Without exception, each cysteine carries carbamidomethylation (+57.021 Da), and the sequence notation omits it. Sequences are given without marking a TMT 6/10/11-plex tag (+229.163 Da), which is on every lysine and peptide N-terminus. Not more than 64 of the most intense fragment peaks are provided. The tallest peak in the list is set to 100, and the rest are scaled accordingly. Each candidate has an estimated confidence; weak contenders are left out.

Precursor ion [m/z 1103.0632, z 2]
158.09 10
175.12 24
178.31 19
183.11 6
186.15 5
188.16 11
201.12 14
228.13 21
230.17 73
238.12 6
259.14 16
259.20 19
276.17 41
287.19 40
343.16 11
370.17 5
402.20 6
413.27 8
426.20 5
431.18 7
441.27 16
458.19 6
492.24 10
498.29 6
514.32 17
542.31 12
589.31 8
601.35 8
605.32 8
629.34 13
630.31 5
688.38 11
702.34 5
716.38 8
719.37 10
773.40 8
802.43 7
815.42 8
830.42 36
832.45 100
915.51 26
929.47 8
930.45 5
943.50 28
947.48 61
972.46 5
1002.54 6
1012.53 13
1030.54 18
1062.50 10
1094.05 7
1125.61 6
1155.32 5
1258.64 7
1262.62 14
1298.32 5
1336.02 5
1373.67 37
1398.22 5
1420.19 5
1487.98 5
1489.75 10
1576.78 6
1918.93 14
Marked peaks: {"175.12": "y_1 +R", "276.17": "y_2 +T", "492.24": "y_4 +SE", "605.32": "y_5 +L", "719.37": "y_6 +N", "832.45": "y_7 +I", "947.48": "y_8 +D", "1062.50": "y_9 +D", "1262.62": "y_11 +SI", "1489.75": "y_14 +GGL", "1576.78": "y_15 +S", "1918.93": "y_19", "287.19": "b_1 +G", "441.27": "b_3 +PG", "542.31": "b_4 +T", "629.34": "b_5 +S", "716.38": "b_6 +S", "773.40": "b_7 +G", "830.42": "b_8 +G", "943.50": "b_9 +L", "1030.54": "b_10 +S", "1258.64": "b_12 +ID", "1373.67": "b_13 +D", "158.09": "y_1-NH3", "259.14": "y_2-NH3", "702.34": "y_6-NH3", "815.42": "y_7-NH3", "929.47": "y_8-H2O", "930.45": "y_8-NH3", "1012.53": "b_10-H2O", "1125.61": "b_11-H2O", "259.20": "a_1", "413.27": "a_3", "514.32": "a_4", "601.35": "a_5", "688.38": "a_6", "802.43": "a_8", "915.51": "a_9", "1002.54": "a_10", "1094.05": "prec-H2O^2+", "183.11": "int LS-H2O", "201.12": "int LS", "228.13": "int IN", "343.16": "int DIN", "431.18": "int SIDD", "458.19": "int DDIN", "230.17": "whole tag"}
Call: GPGTSSGGLSIDDINLSETR, 99%
Chemical formula: C88[13C]4H154N25[15N]O36
Error: -0.2 ppm
Intensity explained: 88%
Backbone bonds with an ion: 17 of 19
Source protein: Meprin A subunit beta (Mep1b, Q61847)
Organism: Mus musculus
Precursor neutral mass: 2204.112 Da
Order not fixed by the main ion series: P2-G3, S17-E18

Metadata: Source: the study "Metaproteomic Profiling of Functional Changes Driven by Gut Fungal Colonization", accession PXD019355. organism=Mus musculus. Sample details: material: jejunal tissue. Enzyme: trypsin. Fragment spectra were generated by HCD and measured on Orbitrap Fusion Lumos.